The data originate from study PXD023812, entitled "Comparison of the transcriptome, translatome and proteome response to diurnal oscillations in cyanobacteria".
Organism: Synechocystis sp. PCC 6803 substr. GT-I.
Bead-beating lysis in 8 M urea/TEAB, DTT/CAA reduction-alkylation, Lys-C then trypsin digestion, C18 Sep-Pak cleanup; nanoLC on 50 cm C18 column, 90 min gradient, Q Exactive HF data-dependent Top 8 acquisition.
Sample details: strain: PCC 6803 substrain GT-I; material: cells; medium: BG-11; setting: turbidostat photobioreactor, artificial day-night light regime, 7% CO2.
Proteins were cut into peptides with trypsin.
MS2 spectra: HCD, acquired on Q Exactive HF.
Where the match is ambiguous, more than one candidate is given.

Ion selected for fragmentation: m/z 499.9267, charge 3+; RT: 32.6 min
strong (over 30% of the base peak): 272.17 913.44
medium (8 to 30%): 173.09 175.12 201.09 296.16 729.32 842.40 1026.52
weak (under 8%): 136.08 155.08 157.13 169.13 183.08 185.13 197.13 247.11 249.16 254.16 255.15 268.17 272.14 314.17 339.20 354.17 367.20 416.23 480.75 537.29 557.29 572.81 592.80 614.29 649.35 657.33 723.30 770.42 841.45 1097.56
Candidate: EAIAIDNIDRDPR
Confidence: fairly confident
Mods: none
Calculated mass: 1496.7583 Da
Bonds covered: 5 of 12
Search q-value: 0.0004
Protein: histidine kinase (slr0484, Q55177)
Precursor neutral mass: 1496.758 Da
Order not fixed by the main ion series: E1-A2, I5-D11
Matched peaks: 175.12 = y1; 272.17 = y2; 557.29 = y9²⁺; 592.80 = y10²⁺; 649.35 = y11²⁺; 201.09 = b2; 314.17 = b3; 254.16 = y2-H2O; 255.15 = y2-NH3; 183.08 = b2-H2O; 296.16 = b3-H2O; 367.20 = b4-H2O; 173.09 = a2; 157.13 = int. AI-CO; 185.13 = int. AI; 272.14 = int. DR